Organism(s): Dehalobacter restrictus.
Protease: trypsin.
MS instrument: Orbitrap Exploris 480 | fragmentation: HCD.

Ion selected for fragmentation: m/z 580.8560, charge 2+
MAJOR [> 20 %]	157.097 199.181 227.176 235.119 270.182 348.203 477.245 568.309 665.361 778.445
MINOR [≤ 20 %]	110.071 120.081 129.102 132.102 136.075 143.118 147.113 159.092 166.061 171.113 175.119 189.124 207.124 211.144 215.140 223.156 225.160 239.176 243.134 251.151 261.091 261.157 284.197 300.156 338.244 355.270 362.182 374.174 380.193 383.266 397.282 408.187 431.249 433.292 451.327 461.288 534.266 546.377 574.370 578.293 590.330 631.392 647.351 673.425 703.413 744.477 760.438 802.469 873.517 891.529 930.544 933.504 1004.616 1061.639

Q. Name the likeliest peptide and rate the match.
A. VGLLLPHLEGI
Assignment confidence: 99%
Could also be: n/a

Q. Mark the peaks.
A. y1 +I at 132.102 | y2 +G at 189.124 | y4 +LE at 431.249 | y5 +H at 568.309 | y6 +P at 665.361 | y7 +L at 778.445 | y8 +L at 891.529 | y9 +L at 1004.616 | y10 +G at 1061.639 | b2 +VG at 157.097 | b3 +L at 270.182 | b4 +L at 383.266 | y2-H2O at 171.113 | y3-H2O at 300.156 | y6-H2O at 647.351 | y7-H2O at 760.438 | y8-H2O at 873.517 | a2 at 129.102 | a4 at 355.270 | internal-LL-CO at 199.181 | internal-PH-CO at 207.124 | internal-LP at 211.144 | internal-LE-CO at 215.140 | internal-HL-CO at 223.156 | internal-LL at 227.176 | internal-PH at 235.119 | internal-LE at 243.134 | internal-HL at 251.151 | internal-GLL at 284.197 | internal-LPH at 348.203 | internal-HLE-H2O at 362.182 | internal-HLE at 380.193 | internal-GLLL at 397.282 | internal-LLPH at 461.288 | internal-PHLE at 477.245 | internal-PHLEG at 534.266 | immonium H at 110.071

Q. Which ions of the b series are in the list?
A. b2, b3 and b4.

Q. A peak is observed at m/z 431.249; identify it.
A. The m/z 431.249 peak is y4, meaning the last 4 residues (LEGI), charge 1+.

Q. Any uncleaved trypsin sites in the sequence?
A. None were missed.

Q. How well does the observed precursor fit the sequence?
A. Error +0.8 ppm vs. calculated m/z 580.8555.